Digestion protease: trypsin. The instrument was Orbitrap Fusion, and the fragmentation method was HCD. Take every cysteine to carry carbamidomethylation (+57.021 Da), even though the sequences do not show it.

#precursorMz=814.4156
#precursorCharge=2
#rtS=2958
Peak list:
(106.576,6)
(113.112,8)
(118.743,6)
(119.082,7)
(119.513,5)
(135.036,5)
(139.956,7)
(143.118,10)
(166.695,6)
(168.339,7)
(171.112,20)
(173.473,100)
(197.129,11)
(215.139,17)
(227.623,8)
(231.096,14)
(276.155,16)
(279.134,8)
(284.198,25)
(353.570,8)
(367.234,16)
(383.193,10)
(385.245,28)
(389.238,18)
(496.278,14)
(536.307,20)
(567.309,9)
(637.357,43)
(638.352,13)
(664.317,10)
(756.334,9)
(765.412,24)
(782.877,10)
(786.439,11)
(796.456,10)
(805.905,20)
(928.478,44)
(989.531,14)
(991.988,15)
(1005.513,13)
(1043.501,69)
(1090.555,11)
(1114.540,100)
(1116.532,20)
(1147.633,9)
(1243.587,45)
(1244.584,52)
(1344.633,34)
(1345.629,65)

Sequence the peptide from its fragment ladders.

Neutral mass 1626.817 Da (precursor m/z 814.4156, 2+).

y series, C-terminal end first, starting from the mass of water plus a proton (19.018):
y2 276.155: +257.137 = a gap, perhaps E + K, or R + T
y3 389.238: +113.083 = L/I
y4 536.307: +147.069 = F
y5 637.357: +101.050 = T
y6 765.412: +128.055 = Q
y7 928.478: +163.066 = Y
y8 1043.501: +115.023 = D
y9 1114.540: +71.039 = A
y10 1243.587: +129.047 = E
y11 1344.633: +101.046 = T
From the end of the y ladder to the whole peptide (MH+): 283.19 = a gap of unknown composition

Series: b; read from: N-terminus; start: a proton (1.007):
b2 171.112: +170.105 = a gap, perhaps A + V, or G + L/I
b3 284.198: +113.086 = L/I
b4 385.245: +101.047 = T

Together the steps give {170.105}LTEADYQTFL{257.137}, with each open stretch written as its mass. Each L may be isoleucine.

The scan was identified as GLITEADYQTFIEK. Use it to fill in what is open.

170.105 = GL (calculated 170.106)
257.137 = EK (calculated 257.138)
Calculated mass 1626.814 Da; observed 1626.817 Da.

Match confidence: firm
Annotation: y9 (1114.540), y8 (1043.501), y10 M+1 (1244.584), y10 (1243.587), y7 (928.478), y5 (637.357), y11 (1344.633), b4 (385.245), b3 (284.198), y6 (765.412), y4 (536.307), prec-NH3 2+ (805.905), b2 (171.112), y3 (389.238), int(IT) (215.139), b4-H2O (367.234), y2 (276.155), b5-H2O (496.278), int(TE) (231.096), int(IT-H2O) (197.129), a2 (143.118), b6-H2O (567.309)